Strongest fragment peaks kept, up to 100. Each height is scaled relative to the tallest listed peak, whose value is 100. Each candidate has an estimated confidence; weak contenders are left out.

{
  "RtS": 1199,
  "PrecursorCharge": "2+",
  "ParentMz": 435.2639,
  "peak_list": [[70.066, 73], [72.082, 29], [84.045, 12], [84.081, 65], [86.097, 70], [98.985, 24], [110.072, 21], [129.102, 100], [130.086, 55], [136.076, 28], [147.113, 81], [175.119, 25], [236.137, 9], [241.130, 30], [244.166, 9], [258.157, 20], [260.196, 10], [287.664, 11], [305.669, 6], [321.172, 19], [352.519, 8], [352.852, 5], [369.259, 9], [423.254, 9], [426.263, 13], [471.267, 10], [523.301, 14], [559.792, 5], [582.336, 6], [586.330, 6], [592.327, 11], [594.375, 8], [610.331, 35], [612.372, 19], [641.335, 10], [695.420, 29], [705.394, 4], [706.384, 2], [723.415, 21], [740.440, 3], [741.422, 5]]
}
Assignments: 129.10 y1-18; 147.11 y1; 70.07 immonium P; 86.10 immonium L/I; 84.08 immonium K-17; 130.09 y1-17; 610.33 b6; 241.13 b2-17; 695.42 a7; 723.42 b7; 258.16 b2; 612.37 y6; 523.30 b5; 426.26 precursor-18(2+); 592.33 b6-18; 260.20 y2; 305.67 b6(2+); 582.34 a6; 706.38 b7-17
Best hit: TRPPASLK, probability 95%
Modifications: none
Formula: C38H68N12O11
Calculated monoisotopic mass: 868.5131 Da
Mass error: +0.2 ppm
Share of listed intensity explained: 71%
Bonds covered: 4 of 7
From protein: Protein ECT2 (Ect2, Q07139)
Location: 721-728
Observed mass: 868.513 Da

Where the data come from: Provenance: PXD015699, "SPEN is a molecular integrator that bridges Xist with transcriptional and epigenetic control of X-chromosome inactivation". Taxonomy: Mus musculus. The sample: material: nuclear extract; extract: GFP-trap immunoprecipitate. Proteins were proteolysed with trypsin. MS/MS on Q Exactive HF-X, fragmentation by HCD.